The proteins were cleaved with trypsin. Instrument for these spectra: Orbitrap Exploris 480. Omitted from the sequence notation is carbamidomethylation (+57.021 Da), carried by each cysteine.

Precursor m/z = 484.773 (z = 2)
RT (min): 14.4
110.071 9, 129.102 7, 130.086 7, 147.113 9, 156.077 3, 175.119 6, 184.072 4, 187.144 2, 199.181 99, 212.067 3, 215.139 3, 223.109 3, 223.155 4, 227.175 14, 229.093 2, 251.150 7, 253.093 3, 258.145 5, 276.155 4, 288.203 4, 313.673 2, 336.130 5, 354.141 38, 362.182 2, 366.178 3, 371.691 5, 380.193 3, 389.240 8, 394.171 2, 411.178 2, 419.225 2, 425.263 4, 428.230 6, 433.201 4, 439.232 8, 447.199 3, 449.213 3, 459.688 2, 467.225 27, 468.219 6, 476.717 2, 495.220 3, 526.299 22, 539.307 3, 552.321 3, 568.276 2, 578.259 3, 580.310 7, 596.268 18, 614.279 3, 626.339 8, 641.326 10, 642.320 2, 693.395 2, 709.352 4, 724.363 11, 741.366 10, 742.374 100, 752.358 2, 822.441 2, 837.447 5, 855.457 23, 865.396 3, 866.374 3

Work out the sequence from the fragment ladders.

Precursor (2+) at m/z 484.773: neutral mass 967.531 Da.

y-ion ladder, read starting at the C-terminus, from H2O plus a proton (19.018):
y1 147.113: +128.095 = K
y2 276.155: +129.042 = E
y3 389.240: +113.085 = L/I
y4 526.299: +137.059 = H
y5 641.326: +115.027 = D
y6 742.374: +101.048 = T
y7 855.457: +113.083 = L/I
Final y -> MH+: 113.08 = L/I

b ions: N-terminus first, starting mass one proton (1.007):
b2 227.175: +226.168 = possibly L/I + L/I
b? 580.310: +353.135 = residues left unassigned
b? 693.395: +113.085 = L/I
b? 822.441: +129.046 = E
MH+ - H2O - last b ion: 128.09 = K

We match the spectrum to LITDHIEK, calculated mass 967.534 Da. The mass differences alone cannot distinguish L from I.

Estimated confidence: 0.99
Ions assigned:
147.113,y1
276.155,y2
389.240,y3
526.299,y4
641.326,y5
742.374,y6
371.691,y6^2
855.457,y7
428.230,y7^2
227.175,b2
580.310,b5
693.395,b6
822.441,b7
129.102,y1-18
130.086,y1-17
258.145,y2-18
724.363,y6-18
837.447,y7-18
419.225,y7-18^2
199.181,a2
187.144,int(IT-28)
215.139,int(IT)
223.155,int(HI-28)
251.150,int(HI)
253.093,int(DH)
336.130,int(TDH-18)
354.141,int(TDH)
362.182,int(HIE-18)
366.178,int(DHI)
380.193,int(HIE)
467.225,int(ITDH)
495.220,int(DHIE)
110.071,Imm-H